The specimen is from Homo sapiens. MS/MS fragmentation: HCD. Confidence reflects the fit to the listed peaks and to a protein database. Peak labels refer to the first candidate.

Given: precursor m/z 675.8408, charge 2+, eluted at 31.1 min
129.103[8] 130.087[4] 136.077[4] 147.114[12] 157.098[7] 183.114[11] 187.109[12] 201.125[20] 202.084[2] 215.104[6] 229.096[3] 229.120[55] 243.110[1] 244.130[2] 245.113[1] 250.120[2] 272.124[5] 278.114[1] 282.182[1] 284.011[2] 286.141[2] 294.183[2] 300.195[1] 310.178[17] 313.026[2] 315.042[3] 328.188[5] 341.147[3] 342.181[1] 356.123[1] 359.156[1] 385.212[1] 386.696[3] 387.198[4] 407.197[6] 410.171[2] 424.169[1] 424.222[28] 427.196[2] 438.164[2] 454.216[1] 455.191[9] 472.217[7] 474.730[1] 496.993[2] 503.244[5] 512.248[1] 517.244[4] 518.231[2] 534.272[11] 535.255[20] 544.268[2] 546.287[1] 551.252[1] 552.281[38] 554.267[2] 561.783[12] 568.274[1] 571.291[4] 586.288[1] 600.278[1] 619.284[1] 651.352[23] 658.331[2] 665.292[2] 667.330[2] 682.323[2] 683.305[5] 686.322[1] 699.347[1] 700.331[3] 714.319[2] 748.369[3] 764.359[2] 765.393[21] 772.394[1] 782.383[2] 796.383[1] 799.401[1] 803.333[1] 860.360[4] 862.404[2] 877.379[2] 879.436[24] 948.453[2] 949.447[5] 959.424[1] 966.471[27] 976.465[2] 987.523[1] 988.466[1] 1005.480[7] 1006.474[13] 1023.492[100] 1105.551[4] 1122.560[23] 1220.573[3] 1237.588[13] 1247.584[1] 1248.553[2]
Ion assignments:
- 147.114: y1 +K
- 310.178: y2 +Y
- 424.222: y3 +N
- 552.281: y4 +Q
- 651.352: y5 +V
- 765.393: y6 +N
- 879.436: y7 +N
- 966.471: y8 +S
- 1023.492: y9 +G
- 512.248: y9 2+
- 1122.560: y10 +V
- 561.783: y10 2+
- 1237.588: y11 +D
- 229.120: b2 +LD
- 328.188: b3 +V
- 385.212: b4 +G
- 586.288: b6 +SN
- 700.331: b7 +N
- 799.401: b8 +V
- 129.103: y1-H2O
- 130.087: y1-NH3
- 407.197: y3-NH3
- 534.272: y4-H2O
- 535.255: y4-NH3
- 748.369: y6-NH3
- 862.404: y7-NH3
- 948.453: y8-H2O
- 949.447: y8-NH3
- 474.730: y8-H2O 2+
- 1005.480: y9-H2O
- 1006.474: y9-NH3
- 503.244: y9-H2O 2+
- 1220.573: y11-NH3
- 568.274: b6-H2O
- 682.323: b7-H2O
- 683.305: b7-NH3
- 201.125: a2
- 300.195: a3
- 667.330: precursor-NH3 2+
- 157.098: internal VG
- 187.109: internal DV-CO
- 202.084: internal SN
- 215.104: internal DV
- 229.096: internal NN
- 243.110: internal QN
- 244.130: internal VGS
- 250.120: internal NY-CO
- 272.124: internal DVG
- 278.114: internal NY
- 342.181: internal NVQ
- 359.156: internal DVGS
- 136.077: Imm-Y
Top candidate: LDVGSNNVQNYK (99%)
Calculated monoisotopic mass: 1349.6575 Da; Precursor error: +7.0 ppm; Backbone bonds with an ion: 11 of 11; Organism: Homo sapiens; Neutral mass: 1349.667 Da; Order not shown by the fragments: none